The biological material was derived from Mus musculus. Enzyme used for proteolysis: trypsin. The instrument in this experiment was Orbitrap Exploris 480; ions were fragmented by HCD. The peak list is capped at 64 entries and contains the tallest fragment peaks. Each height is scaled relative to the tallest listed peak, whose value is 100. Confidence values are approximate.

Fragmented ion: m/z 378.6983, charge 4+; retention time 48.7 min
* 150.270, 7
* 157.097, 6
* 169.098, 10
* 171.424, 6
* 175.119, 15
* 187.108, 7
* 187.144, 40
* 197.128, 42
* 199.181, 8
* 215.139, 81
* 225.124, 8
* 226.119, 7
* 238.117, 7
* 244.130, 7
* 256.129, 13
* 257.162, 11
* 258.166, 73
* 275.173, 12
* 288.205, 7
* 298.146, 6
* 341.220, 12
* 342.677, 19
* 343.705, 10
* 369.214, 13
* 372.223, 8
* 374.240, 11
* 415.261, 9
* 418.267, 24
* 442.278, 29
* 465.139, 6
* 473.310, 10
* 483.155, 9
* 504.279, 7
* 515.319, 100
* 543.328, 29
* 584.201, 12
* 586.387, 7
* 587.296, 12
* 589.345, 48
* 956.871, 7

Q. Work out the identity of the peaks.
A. 275.173 y2 | 374.240 y3 | 473.310 y4 | 586.387 y5 | 415.261 y7^2+ | 515.319 y9^2+ | 483.155 b4 | 584.201 b5 | 257.162 y2-H2O | 465.139 b4-H2O

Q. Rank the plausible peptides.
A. DDHDTVDKIVVQK
Estimated confidence: 0.99

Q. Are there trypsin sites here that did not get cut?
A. 1, namely after K8.

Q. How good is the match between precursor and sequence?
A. Computed m/z 378.6980, giving +0.9 ppm error.

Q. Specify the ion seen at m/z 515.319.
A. The ion observed at m/z 515.319 is y9^2+. It represents the last 9 residues (TVDKIVVQK), charge 2+.

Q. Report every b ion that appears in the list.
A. b4 and b5.